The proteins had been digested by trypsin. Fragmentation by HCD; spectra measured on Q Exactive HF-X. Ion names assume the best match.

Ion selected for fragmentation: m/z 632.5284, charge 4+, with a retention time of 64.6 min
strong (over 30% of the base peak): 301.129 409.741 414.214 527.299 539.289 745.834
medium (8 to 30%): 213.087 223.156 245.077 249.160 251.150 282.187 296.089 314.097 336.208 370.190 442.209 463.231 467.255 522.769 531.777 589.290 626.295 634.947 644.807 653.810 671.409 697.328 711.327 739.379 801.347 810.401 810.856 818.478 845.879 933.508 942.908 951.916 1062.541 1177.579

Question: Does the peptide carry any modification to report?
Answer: Yes, namely phosphorylation on S9, a SILAC label on K16 and a heavy SILAC label on R20.

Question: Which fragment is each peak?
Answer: 213.087 [int(PD)], 223.156 [int(HL-CO)], 245.077 [int(DE)], 249.160 [a2], 251.150 [int(HL)], 282.187 [y2], 301.129 [int(YH)], 336.208 [y5^2], 370.190 [b6^2], 409.741 [y6^2], 414.214 [b3], 463.231 [int(HLPD)], 467.255 [y7^2], 522.769 [y8-H2O^2], 527.299 [b4], 531.777 [y8^2], 539.289 [y4], 589.290 [y9^2], 644.807 [y10-H2O^2], 653.810 [y10^2], 671.409 [y5], 711.327 [y11^2], 739.379 [b6], 745.834 [y12-H3PO4^2], 818.478 [y6], 845.879 [y14-H3PO4^2], 933.508 [y7], 951.916 [y16-H3PO4^2], 1062.541 [y8], 1177.579 [y9]

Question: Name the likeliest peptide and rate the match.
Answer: IYHLPDAES(ph)DEDEDFK(+4)EQTR(+6)
Estimated confidence: almost certain

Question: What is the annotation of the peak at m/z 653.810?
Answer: m/z 653.810 is y10^2: the last 10 residues (EDEDFKEQTR), charge 2+.

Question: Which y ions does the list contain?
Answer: y2, y4, y5, y6, y7, y8, y9, y10 and y11.

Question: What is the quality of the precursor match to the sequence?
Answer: m/z (calc) = 632.5281; error = +0.5 ppm.